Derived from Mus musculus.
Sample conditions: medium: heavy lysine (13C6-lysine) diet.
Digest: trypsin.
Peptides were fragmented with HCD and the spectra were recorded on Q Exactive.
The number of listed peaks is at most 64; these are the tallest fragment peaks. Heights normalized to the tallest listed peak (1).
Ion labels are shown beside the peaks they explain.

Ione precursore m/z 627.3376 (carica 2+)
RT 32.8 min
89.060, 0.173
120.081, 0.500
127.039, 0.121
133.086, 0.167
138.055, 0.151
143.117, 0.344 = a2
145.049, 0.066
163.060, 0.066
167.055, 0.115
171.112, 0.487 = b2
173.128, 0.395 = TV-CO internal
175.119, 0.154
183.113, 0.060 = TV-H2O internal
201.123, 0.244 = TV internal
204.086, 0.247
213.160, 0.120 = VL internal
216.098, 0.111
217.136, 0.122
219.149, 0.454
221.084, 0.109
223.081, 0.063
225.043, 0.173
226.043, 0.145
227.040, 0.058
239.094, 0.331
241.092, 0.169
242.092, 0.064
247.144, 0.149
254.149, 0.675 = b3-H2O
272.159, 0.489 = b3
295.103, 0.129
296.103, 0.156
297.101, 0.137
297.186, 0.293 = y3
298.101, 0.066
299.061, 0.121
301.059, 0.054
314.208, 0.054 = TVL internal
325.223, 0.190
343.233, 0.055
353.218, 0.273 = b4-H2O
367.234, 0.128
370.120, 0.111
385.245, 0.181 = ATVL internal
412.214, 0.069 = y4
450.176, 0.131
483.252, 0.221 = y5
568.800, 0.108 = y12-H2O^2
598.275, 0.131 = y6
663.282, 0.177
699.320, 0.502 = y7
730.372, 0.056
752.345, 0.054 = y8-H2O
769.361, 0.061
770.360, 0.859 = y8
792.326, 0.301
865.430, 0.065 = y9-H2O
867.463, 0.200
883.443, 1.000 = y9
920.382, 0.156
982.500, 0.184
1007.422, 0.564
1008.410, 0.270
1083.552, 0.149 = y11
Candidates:
- VATVLATDADSGK[Label:13C(6)], 99%
Mods: a heavy SILAC label on K13; Formula: C46[13C]6H90N14O21; Monoisotopic mass: 1252.6606 Da; Precursor error: +0.0 ppm; Matched intensity: 49%; Bonds covered: 9 of 12; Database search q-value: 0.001; Protein: Protocadherin 7 (Pcdh7, A0A0A6YY83); Taxon: Mus musculus; Measured neutral mass: 1252.661 Da; Order not fixed by the main ion series: V1-A2, S11-K13